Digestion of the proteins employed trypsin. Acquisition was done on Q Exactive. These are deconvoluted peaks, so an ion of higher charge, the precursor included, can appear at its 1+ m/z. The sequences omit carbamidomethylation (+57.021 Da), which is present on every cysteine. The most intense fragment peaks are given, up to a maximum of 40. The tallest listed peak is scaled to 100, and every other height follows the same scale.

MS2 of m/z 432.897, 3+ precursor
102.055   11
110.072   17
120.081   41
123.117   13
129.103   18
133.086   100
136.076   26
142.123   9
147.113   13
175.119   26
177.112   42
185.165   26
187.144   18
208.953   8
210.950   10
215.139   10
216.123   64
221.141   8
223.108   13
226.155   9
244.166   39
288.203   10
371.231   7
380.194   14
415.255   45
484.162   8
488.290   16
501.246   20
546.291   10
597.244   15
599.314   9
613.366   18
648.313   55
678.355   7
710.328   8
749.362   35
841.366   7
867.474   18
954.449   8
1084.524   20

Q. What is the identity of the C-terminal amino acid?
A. Residue: lysine (K).

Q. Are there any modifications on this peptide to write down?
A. Negative.

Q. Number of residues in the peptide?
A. Its length is 11 residues.

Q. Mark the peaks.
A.
120.081 immonium F
244.166 y2+
185.165 a2+
1084.524 y9+
129.103 y1-H2O+
867.474 y7+
110.072 immonium H
488.290 y4+
380.194 internal-HEI
147.113 y1+
102.055 immonium E
226.155 y2-H2O+
599.314 y10++
484.162 internal-GCHE

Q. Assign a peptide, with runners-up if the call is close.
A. VLGCHEIPFPK [99%]

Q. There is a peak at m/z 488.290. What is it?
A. m/z 488.290 is identified as y4+, representing the last 4 residues (PFPK), charge 1+.